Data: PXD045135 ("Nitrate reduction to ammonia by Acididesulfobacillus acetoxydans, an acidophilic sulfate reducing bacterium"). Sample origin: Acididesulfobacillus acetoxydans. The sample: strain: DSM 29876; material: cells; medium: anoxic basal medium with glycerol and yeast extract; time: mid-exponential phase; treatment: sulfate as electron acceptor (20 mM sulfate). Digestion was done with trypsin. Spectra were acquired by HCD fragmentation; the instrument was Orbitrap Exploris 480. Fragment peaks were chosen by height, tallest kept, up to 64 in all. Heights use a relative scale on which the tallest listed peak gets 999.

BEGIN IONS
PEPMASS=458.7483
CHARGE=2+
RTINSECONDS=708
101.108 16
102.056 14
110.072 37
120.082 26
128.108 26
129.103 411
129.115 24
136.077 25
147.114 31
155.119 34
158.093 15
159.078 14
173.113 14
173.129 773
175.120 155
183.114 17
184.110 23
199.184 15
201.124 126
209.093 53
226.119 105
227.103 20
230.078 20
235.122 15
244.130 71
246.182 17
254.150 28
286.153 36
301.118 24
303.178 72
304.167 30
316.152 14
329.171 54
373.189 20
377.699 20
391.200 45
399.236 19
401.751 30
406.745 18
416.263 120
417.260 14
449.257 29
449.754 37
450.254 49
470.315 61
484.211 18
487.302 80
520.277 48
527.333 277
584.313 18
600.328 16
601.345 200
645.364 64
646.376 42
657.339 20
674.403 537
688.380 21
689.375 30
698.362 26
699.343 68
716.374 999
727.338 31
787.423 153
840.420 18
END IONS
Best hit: SIDNALQR (low); else SLDNAIQR (low)
Mass alone cannot separate the I and L versions.
Observed mass: 915.482 Da
Annotated peaks for the leading candidate:
* 175.120 = y1
* 303.178 = y2
* 416.263 = y3
* 487.302 = y4
* 601.345 = y5
* 716.374 = y6
* 201.124 = b2
* 316.152 = b3
* 158.093 = y1-NH3
* 286.153 = y2-NH3
* 399.236 = y3-NH3
* 584.313 = y5-NH3
* 698.362 = y6-H2O
* 699.343 = y6-NH3
* 183.114 = b2-H2O
* 484.211 = b5-NH3
* 173.129 = a2
* 230.078 = internal DN
* 301.118 = internal DNA
* 129.115 = imm. R